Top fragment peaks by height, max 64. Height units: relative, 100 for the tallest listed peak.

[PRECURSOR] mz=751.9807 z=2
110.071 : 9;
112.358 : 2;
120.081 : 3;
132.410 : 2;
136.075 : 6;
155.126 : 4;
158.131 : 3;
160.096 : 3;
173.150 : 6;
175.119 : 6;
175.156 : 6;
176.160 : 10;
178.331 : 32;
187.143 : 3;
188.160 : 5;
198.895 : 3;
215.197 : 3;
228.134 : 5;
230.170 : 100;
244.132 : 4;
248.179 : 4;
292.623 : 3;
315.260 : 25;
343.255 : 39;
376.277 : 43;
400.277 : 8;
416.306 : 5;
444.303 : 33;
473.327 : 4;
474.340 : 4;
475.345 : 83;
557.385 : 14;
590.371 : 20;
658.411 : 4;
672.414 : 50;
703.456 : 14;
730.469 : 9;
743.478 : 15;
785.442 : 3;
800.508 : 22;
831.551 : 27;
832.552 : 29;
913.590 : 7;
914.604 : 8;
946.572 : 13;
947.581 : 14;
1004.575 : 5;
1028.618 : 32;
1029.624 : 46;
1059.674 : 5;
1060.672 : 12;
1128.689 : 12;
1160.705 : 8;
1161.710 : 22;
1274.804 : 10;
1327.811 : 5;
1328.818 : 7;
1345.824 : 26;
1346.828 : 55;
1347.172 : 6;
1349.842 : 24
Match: LTLDK[+229.1629]LDVK[+229.1629]
Probability: 0.98
Next best: nothing close
Molecular formula: C63[13C]8H125N13[15N]2O19 | Calculated mass: 1501.9485 Da | Precursor mass error: -1.1 ppm | Intensity explained: 33% | Bond coverage: 4 of 8 | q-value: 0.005 | Taxon: Homo sapiens | Observed mass: 1501.947 Da | Order not fixed by the main ion series: L1-K5
Assigned peaks:
110.071 : 9 unknown;
112.358 : 2 unknown;
120.081 : 3 unknown;
132.410 : 2 unknown;
136.075 : 6 unknown;
155.126 : 4 unknown;
158.131 : 3 unknown;
160.096 : 3 unknown;
173.150 : 6 unknown;
175.119 : 6 unknown;
175.156 : 6 unknown;
176.160 : 10 unknown;
178.331 : 32 unknown;
187.143 : 3 a2;
188.160 : 5 unknown;
198.895 : 3 unknown;
215.197 : 3 unknown;
228.134 : 5 unknown;
230.170 : 100 whole tag;
244.132 : 4 unknown;
248.179 : 4 unknown;
292.623 : 3 unknown;
315.260 : 25 unknown;
343.255 : 39 unknown;
376.277 : 43 y1;
400.277 : 8 unknown;
416.306 : 5 unknown;
444.303 : 33 unknown;
473.327 : 4 unknown;
474.340 : 4 unknown;
475.345 : 83 y2;
557.385 : 14 unknown;
590.371 : 20 y3;
658.411 : 4 unknown;
672.414 : 50 unknown;
703.456 : 14 y4;
730.469 : 9 unknown;
743.478 : 15 unknown;
785.442 : 3 unknown;
800.508 : 22 b5;
831.551 : 27 unknown;
832.552 : 29 unknown;
913.590 : 7 b6;
914.604 : 8 unknown;
946.572 : 13 unknown;
947.581 : 14 unknown;
1004.575 : 5 unknown;
1028.618 : 32 b7;
1029.624 : 46 unknown;
1059.674 : 5 unknown;
1060.672 : 12 unknown;
1128.689 : 12 unknown;
1160.705 : 8 unknown;
1161.710 : 22 unknown;
1274.804 : 10 unknown;
1327.811 : 5 unknown;
1328.818 : 7 unknown;
1345.824 : 26 unknown;
1346.828 : 55 unknown;
1347.172 : 6 unknown;
1349.842 : 24 unknown

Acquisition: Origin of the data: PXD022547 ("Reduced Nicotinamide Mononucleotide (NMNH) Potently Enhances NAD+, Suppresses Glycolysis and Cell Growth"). In terms of species, the sample is from Homo sapiens. Proteins extracted in 8 M urea, reduced, alkylated, trypsin digested 14 h, TMT sixplex labelled, pooled, desalted, HPLC fractionated; nano-LC-MS/MS on Orbitrap Fusion Lumos in data-dependent acquisition. The enzyme used for digestion was trypsin. Recorded with HCD fragmentation (instrument: Orbitrap Fusion Lumos).